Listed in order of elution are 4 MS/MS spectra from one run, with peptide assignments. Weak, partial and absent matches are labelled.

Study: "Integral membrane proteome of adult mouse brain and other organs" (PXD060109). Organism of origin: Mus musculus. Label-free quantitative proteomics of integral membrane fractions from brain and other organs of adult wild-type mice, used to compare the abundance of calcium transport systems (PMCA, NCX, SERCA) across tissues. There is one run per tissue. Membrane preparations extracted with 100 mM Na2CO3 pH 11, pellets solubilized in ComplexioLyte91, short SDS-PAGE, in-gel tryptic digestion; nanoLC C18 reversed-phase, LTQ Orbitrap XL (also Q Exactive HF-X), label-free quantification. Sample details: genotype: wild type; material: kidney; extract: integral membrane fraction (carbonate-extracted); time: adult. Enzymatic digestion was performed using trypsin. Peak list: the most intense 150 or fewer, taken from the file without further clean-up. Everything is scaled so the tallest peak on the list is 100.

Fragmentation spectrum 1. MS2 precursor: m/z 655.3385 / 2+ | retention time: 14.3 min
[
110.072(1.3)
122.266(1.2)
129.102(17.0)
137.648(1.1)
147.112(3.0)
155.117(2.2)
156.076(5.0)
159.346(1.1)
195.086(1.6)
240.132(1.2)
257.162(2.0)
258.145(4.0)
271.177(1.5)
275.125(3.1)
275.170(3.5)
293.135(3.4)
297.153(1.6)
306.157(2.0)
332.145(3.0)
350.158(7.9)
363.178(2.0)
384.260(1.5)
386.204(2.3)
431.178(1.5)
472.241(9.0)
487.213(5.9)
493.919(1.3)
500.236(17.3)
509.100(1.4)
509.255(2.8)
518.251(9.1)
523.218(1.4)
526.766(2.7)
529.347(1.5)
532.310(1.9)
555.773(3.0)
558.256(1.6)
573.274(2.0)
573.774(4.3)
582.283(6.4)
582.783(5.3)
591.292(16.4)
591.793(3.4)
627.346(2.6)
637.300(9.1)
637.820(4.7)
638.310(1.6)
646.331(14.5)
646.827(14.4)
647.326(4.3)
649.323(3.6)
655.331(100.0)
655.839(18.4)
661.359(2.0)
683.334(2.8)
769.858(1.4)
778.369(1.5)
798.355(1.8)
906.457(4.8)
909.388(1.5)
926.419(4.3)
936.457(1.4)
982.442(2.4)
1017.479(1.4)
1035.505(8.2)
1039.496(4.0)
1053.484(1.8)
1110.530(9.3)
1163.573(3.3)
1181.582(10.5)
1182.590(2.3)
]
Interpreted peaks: 147.11 y1 +K, 275.17 y2 +Q, 532.31 y4 +KE, 661.36 y5 +E, 798.36 y6 +D(na), 926.42 y7 +Q, 1039.50 y8 +L, 1110.53 y9 +A, 555.77 y9^2, 1181.58 y10 +A, 591.29 y10^2, 271.18 b3 +KAA, 384.26 b4 +L, 649.32 b6 +QD(na), 778.37 b7 +E, 906.46 b8 +K, 1035.51 b9 +E, 518.25 b9^2, 1163.57 b10 +Q, 582.28 b10^2, 129.10 y1-H2O, 257.16 y2-H2O, 258.15 y2-NH3, 386.20 y3-H2O, 909.39 y7-NH3, 1017.48 b9-H2O, 509.26 b9-H2O^2, 573.27 b10-H2O^2, 573.77 b10-NH3^2, 646.33 prec-H2O^2, 582.78 b10^2 M+1, 591.79 y10^2 M+1, 646.83 prec-H2O^2 M+1, 647.33 prec-H2O^2 M+2, 1182.59 y10 M+1
Ranking:
- KAALQDEKEQK with a sodium ion in place of a proton (+21.982 Da); the site is not settled	0.90
Neutral mass: 1308.662 Da

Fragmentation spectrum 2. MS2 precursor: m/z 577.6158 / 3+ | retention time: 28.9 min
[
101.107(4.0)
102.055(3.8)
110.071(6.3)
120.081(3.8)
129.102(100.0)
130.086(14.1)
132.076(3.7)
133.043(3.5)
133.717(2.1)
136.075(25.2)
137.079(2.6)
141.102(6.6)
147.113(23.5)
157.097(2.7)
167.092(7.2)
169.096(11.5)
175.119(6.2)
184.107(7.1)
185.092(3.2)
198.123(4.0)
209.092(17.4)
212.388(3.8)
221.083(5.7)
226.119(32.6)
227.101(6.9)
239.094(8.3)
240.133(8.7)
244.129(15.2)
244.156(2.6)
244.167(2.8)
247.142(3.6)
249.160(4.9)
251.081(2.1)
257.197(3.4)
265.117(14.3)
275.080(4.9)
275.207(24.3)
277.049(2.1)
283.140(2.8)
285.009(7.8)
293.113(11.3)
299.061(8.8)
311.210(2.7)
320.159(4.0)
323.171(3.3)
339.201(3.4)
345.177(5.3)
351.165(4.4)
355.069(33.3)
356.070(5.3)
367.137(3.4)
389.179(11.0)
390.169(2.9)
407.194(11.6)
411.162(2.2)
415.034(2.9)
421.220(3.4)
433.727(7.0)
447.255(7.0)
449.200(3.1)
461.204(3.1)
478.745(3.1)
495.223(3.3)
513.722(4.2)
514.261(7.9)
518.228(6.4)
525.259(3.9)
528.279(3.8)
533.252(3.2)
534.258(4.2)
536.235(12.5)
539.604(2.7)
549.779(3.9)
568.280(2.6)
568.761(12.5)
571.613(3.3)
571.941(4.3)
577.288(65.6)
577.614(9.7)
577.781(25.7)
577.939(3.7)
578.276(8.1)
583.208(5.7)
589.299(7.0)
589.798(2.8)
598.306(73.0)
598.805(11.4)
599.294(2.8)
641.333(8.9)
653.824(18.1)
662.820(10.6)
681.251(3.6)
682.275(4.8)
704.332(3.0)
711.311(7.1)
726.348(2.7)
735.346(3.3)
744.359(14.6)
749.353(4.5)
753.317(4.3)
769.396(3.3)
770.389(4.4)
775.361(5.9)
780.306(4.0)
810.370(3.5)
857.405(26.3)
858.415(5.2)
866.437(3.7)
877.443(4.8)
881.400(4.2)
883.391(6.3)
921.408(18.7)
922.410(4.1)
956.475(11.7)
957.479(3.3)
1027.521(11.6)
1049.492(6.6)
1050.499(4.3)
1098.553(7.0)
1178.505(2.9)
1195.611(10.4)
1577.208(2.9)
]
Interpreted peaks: 147.11 y1 +K, 275.21 y2 +K, 447.26 y4 +GD, 641.33 y5 +H(cam), 857.41 y7 +SE, 956.48 y8 +V, 478.75 y8^2, 1027.52 y9 +A, 514.26 y9^2, 1098.55 y10 +A, 549.78 y10^2, 1195.61 y11 +P, 598.31 y11^2, 662.82 y12^2 +E, 744.36 y13^2 +Y, 244.13 b2 +DK, 407.19 b3 +Y, 536.24 b4 +E, 704.33 b6 +PA, 775.36 b7 +A, 129.10 y1-H2O, 130.09 y1-NH3, 257.20 y2-H2O, 589.30 y11-H2O^2, 653.82 y12-H2O^2, 735.35 y13-H2O^2, 226.12 b2-H2O, 227.10 b2-NH3, 389.18 b3-H2O, 390.17 b3-NH3, 518.23 b4-H2O, 571.61 prec-H2O^3, 571.94 prec-NH3^3, 577.61 prec^3, 141.10 internal PA-CO, 169.10 internal PA, 240.13 internal PAA, 265.12 internal YE-CO, 293.11 internal YE, 339.20 internal PAAV, 367.14 internal H(cam)GD, 411.16 internal SEH(cam), 461.20 internal YEPA, 101.11 imm(K), 102.06 imm(E), 110.07 imm(H), 136.08 imm(Y), 137.08 imm(Y) M+1, 589.80 y11-H2O^2 M+1, 598.81 y11^2 M+1, 858.42 y7 M+1, 957.48 y8 M+1
Ranking:
- DKYEPAAVSEH(cam)GDKK	0.70
- another sequence or form	0.30
Neutral mass: 1729.826 Da

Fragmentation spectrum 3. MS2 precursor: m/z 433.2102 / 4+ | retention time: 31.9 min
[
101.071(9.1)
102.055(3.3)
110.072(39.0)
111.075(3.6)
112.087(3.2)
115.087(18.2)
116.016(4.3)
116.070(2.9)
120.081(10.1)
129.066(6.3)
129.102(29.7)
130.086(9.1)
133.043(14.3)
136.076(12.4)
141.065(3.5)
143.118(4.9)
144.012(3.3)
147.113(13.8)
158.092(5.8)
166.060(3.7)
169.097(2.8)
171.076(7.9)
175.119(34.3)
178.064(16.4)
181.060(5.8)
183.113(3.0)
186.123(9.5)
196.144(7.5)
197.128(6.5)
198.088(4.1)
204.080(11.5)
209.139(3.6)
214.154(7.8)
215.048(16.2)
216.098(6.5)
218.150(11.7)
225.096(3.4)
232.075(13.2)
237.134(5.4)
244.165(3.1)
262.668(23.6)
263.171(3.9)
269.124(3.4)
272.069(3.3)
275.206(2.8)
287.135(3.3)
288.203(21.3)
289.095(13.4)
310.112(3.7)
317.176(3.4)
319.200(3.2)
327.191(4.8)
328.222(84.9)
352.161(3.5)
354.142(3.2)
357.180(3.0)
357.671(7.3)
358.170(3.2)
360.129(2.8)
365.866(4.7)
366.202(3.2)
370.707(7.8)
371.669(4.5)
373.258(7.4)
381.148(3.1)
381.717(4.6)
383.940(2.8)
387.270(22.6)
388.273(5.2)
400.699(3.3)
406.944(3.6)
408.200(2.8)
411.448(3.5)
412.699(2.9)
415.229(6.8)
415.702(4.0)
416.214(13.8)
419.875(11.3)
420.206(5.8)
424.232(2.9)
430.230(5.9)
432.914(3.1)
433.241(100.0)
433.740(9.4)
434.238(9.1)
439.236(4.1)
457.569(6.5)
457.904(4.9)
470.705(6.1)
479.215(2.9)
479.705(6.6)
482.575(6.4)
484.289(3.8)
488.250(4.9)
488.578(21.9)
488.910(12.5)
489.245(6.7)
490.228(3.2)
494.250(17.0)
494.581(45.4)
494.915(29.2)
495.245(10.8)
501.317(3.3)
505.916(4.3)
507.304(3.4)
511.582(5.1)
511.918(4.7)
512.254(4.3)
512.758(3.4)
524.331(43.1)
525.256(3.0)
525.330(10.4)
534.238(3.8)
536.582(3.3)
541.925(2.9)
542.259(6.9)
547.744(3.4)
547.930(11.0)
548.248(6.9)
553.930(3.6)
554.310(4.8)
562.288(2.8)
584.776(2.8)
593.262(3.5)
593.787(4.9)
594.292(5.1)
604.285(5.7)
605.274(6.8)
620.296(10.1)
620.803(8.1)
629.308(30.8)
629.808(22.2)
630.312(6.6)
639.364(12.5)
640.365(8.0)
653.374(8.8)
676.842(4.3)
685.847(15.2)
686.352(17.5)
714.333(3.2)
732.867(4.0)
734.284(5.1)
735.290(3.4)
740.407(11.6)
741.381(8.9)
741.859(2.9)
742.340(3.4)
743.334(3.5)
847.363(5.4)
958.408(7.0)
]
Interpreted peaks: 175.12 y1 +R, 288.20 y2 +I, 387.27 y3 +V, 524.33 y4 +H, 262.67 y4^2, 639.36 y5 +D, 740.41 y6 +T, 370.71 y6^2, 439.24 y7^2 +H, 593.79 y9^2 +H(cam)D, 629.31 y10^2 +A, 419.88 y10^3, 685.85 y11^2 +I, 457.57 y11^3, 232.08 b2 +AC(cam), 158.09 y1-NH3, 507.30 y4-NH3, 430.23 y7-H2O^2, 620.30 y10-H2O^2, 676.84 y11-H2O^2, 204.08 a2, 352.16 internal DHV, 354.14 internal DHT, 101.07 imm(Q), 110.07 imm(H), 112.09 imm(R-NH3), 133.04 imm(C(cam)), 111.08 imm(H) M+1, 263.17 y4^2 M+1, 388.27 y3 M+1, 420.21 y10^3 M+1, 457.90 y11^3 M+1, 525.33 y4 M+1, 594.29 y9^2 M+1, 620.80 y10-H2O^2 M+1, 629.81 y10^2 M+1, 630.31 y10^2 M+2, 640.37 y5 M+1, 686.35 y11^2 M+1
Ranking:
- AC(cam)QIAH(cam)DHTDHVIR	0.55
- AC(cam)QIAHD(cam)HTDHVIR	0.10
- AC(cam)QIAHDH(cam)TDHVIR	0.05
- another sequence or form	0.30
Localization is not certain.
Neutral mass: 1728.812 Da

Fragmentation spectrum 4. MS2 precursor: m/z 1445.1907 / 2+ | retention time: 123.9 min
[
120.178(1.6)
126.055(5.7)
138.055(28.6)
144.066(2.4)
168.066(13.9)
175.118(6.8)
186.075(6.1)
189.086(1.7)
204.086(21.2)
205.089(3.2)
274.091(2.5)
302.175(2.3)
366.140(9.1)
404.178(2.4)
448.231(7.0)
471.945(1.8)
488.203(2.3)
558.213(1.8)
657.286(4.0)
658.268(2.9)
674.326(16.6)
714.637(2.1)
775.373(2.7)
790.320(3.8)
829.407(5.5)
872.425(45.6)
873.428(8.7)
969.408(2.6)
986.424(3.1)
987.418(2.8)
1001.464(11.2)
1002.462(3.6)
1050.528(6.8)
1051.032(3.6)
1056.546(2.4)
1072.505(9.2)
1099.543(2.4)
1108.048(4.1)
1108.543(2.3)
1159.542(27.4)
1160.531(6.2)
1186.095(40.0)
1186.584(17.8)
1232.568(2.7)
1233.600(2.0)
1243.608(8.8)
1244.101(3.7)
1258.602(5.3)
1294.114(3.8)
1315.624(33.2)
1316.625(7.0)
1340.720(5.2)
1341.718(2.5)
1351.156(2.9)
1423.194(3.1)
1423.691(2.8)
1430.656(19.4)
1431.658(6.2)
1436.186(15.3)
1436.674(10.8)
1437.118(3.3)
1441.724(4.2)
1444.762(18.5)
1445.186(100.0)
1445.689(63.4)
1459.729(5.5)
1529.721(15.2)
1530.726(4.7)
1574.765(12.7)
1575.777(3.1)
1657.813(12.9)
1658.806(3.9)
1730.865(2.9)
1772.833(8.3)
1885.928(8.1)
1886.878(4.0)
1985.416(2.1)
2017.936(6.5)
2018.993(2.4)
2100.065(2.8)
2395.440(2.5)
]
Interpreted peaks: 175.12 y1 +R, 448.23 y3 +SW, 674.33 y5 +PE, 775.37 y6 +T, 872.43 y7 +P, 1001.46 y8 +E, 1072.51 y9 +A, 1159.54 y10 +S, 1258.60 y11 +V, 1315.62 y12 +G, 1430.66 y13 +D, 1529.72 y14 +V, 1657.81 y15 +K, 829.41 y15^2, 1772.83 y16 +D, 1885.93 y17 +L, 2100.07 y19 +TI, 1050.53 y19^2, 1108.05 y20^2 +D, 1186.10 y22^2 +GV, 1243.61 y23^2 +N(deam), 1294.11 y24^2 +T, 1351.16 y25^2 +N, 189.09 b2 +TS, 404.18 b4 +NT, 790.32 b8, 1232.57 b12, 1459.73 b14 +KV, 1574.77 b15 +D, 1730.87 b17 +GV, 2017.94 b20 +SAE, 558.21 b6-H2O, 657.29 b7-H2O, 658.27 b7-NH3, 1099.54 b11-H2O, 1441.72 b14-H2O, 1436.19 prec-H2O^2, 1445.19 prec^2, 873.43 y7 M+1, 1002.46 y8 M+1, 1051.03 y19^2 M+1, 1108.54 y20^2 M+1, 1244.10 y23^2 M+1, 1316.63 y12 M+1, 1431.66 y13 M+1, 1445.69 prec^2 M+1, 1530.73 y14 M+1, 1575.78 b15 M+1, 1658.81 y15 M+1
Ranking:
- TSNTN(deam)GVDTILDKVDGVSAEPTPESWR	0.98
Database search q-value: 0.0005
Neutral mass: 2888.367 Da